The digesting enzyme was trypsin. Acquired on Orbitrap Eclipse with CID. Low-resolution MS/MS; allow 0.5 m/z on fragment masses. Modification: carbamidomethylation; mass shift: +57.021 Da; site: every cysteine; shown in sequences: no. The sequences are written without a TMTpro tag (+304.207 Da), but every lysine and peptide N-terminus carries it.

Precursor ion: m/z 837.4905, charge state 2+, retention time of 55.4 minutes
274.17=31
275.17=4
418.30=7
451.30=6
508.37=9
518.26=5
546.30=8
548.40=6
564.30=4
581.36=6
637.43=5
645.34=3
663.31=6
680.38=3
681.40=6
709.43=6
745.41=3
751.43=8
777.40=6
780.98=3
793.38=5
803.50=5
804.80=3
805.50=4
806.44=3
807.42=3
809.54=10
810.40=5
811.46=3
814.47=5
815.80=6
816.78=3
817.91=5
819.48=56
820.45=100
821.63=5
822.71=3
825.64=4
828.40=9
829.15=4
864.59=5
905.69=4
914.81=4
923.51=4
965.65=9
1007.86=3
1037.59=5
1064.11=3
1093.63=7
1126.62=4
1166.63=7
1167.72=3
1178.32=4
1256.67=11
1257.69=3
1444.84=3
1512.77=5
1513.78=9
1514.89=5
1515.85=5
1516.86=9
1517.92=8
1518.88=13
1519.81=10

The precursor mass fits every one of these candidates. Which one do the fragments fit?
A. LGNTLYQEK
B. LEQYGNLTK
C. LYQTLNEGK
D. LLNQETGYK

The answer is C, LYQTLNEGK. b and y ions matched in the spectrum: 4 for A, 4 for B, 15 for C and 4 for D.

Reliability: 0.99
Peak identities: 418.30 is b1, 451.30 is y1, 508.37 is y2, 581.36 is b2, 637.43 is y3, 681.40 is a3, 709.43 is b3, 751.43 is y4, 793.38 is b4-NH3, 828.40 is p-H2O(2+), 864.59 is y5, 905.69 is b5-H2O, 923.51 is b5, 965.65 is y6, 1037.59 is b6, 1093.63 is y7, 1166.63 is b7, 1167.72 is b7 13C, 1256.67 is y8, 1257.69 is y8 13C